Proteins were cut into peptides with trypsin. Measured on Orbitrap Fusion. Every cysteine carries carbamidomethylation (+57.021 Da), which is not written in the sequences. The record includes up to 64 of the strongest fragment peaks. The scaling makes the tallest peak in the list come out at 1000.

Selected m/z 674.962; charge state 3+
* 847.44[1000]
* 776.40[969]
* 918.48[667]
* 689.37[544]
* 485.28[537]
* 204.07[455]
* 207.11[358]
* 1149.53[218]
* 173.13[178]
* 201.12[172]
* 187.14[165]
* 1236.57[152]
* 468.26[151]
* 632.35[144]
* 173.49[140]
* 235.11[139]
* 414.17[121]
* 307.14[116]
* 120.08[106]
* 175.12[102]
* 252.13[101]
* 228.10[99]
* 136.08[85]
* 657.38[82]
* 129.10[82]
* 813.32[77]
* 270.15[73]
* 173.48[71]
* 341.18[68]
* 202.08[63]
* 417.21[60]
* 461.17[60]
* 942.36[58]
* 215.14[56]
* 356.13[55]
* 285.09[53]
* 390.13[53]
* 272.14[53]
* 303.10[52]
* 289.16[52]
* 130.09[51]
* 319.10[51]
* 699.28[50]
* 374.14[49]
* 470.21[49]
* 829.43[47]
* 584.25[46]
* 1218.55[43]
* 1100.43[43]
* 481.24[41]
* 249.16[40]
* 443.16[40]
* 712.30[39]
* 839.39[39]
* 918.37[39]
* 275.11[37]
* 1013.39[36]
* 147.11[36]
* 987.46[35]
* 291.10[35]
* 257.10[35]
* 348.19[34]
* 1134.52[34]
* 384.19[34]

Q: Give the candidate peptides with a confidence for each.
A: SFISISNSSSAENDNYCK
Probability: 0.99

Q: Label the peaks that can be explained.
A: a2 = 207.11 | b2 = 235.11 | y2 = 307.14 | imm(F) = 120.08 | imm(Y) = 136.08 | y1-H2O = 129.10 | y6 = 813.32 | b4-H2O = 417.21 | y7 = 942.36 | y1-NH3 = 130.09 | y5 = 699.28 | y3 = 470.21 | y4 = 584.25 | y9 = 1100.43 | y8 = 1013.39 | y1 = 147.11 | b3 = 348.19

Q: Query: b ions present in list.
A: b2 and b3.

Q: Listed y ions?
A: y1, y2, y3, y4, y5, y6, y7, y8 and y9.

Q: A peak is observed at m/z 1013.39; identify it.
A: The ion y8 accounts for m/z 1013.39: the last 8 residues (AENDNYCK), charge 1+.